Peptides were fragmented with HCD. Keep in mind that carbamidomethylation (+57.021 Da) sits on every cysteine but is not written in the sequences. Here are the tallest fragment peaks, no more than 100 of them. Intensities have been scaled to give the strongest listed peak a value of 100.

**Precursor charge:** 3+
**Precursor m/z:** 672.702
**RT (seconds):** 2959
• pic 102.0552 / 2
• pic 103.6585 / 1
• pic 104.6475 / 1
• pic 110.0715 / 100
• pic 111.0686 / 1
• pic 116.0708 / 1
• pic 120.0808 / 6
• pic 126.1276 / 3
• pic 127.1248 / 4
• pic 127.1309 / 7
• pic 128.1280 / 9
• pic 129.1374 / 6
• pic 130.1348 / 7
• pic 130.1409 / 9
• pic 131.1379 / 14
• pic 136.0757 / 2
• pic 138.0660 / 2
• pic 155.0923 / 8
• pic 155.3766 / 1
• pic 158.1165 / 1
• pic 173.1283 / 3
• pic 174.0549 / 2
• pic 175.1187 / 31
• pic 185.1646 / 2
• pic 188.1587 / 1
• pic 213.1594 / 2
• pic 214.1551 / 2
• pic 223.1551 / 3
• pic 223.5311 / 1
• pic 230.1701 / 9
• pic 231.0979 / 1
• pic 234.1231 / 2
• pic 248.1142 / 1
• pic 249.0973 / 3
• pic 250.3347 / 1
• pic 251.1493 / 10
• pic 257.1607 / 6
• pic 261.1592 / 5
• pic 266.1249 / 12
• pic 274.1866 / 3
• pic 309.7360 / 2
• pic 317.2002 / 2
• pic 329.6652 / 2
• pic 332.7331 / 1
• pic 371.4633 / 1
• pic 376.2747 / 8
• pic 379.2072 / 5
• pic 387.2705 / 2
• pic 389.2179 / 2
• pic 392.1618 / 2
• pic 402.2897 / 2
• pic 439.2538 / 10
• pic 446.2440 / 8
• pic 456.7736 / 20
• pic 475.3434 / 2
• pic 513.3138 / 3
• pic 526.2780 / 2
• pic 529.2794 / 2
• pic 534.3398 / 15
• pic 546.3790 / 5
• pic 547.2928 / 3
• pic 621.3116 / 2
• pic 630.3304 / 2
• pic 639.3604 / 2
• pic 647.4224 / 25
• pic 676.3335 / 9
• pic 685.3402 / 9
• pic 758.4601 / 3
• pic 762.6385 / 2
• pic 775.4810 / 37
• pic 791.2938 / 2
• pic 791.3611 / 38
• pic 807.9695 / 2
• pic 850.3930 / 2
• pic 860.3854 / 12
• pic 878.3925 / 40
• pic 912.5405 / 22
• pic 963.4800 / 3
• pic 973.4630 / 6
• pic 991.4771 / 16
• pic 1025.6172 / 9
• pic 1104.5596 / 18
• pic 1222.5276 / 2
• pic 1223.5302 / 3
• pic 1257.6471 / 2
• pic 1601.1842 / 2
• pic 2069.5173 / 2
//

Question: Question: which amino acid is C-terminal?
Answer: R, arginine.

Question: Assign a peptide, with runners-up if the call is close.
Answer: TKSETEDSILHQLFIVR
ID confidence: 0.99

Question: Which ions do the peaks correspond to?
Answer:
102.0552 imm. E
110.0715 imm. H
120.0808 imm. F
175.1187 y1
185.1646 internal IV-CO
213.1594 internal IV
223.1551 internal LH-CO
231.0979 internal ET
251.1493 internal LH
257.1607 y2-NH3
261.1592 internal LF
266.1249 internal HQ
274.1866 y2
379.2072 internal LHQ
387.2705 y3
389.2179 internal QLF
456.7736 y7++
513.3138 y8++
526.2780 internal HQLF
534.3398 y4
647.4224 y5
676.3335 b12-H2O++
758.4601 y6-NH3
775.4810 y6
912.5405 y7
1025.6172 y8

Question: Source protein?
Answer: DCC-interacting protein 13-alpha (APPL1, Q9UKG1), residues 489 to 505.

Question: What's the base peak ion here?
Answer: m/z 110.0715 is imm. H: the immonium ion of histidine.

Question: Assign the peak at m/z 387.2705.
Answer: The ion y3 accounts for m/z 387.2705: the last 3 residues (IVR), charge 1+.